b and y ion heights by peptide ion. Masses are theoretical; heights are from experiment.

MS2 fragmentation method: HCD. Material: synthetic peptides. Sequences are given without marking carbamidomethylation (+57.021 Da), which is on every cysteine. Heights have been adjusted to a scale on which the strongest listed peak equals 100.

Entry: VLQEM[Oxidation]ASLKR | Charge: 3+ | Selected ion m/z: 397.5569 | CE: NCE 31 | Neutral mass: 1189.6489
m/e;I %;ion
175.119;73;y1
213.160;27;b2
252.169;4;y4^2
287.687;11;y5^2
303.214;29;y2
361.205;20;y6^2
416.298;34;y3
425.726;20;y7^2
489.755;24;y8^2
503.330;75;y4
546.298;30;y9^2
574.367;100;y5
721.403;31;y6
850.445;52;y7

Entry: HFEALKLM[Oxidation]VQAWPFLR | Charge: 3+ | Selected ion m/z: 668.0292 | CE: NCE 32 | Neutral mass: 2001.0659
m/e;I %;ion
175.119;32;y1
243.111;23;b4^2
285.135;77;b2
414.177;8;b3
420.242;11;b7^2
485.214;11;b4
532.324;100;y4
598.298;39;b5
642.842;7;b11^2
702.895;12;y11^2
718.404;59;y5
726.393;14;b6
789.441;89;y6
859.477;44;y14^2
917.499;77;y7
933.011;47;y15^2
1016.568;54;y8
1163.603;10;y9
1276.687;12;y10

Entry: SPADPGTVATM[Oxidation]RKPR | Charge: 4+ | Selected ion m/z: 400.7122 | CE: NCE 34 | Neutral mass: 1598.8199
m/e;I %;ion
175.119;14;y1
185.092;22;b2
186.127;3;y4^3
256.129;18;b3
272.172;14;y2
278.688;2;y4^2
292.501;2;y7^3
325.524;2;y8^3
352.205;3;y5^2
371.156;91;b4
400.267;10;y3
402.729;26;y6^2
410.564;6;y11^3
438.248;100;y7^2
468.209;2;b5
487.782;40;y8^2
525.230;16;b6
538.306;14;y9^2
556.368;1;y4
566.816;14;y10^2
615.343;10;y11^2
626.278;15;b7
708.375;1;y13^2

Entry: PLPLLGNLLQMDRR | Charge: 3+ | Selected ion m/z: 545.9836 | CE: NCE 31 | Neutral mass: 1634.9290
m/e;I %;ion
166.114;1;y2^2
175.119;3;y1
211.144;13;b2
331.220;6;y2
551.793;6;y9^2
608.335;21;y10^2
664.877;11;y11^2
713.403;100;y12^2
769.945;4;y13^2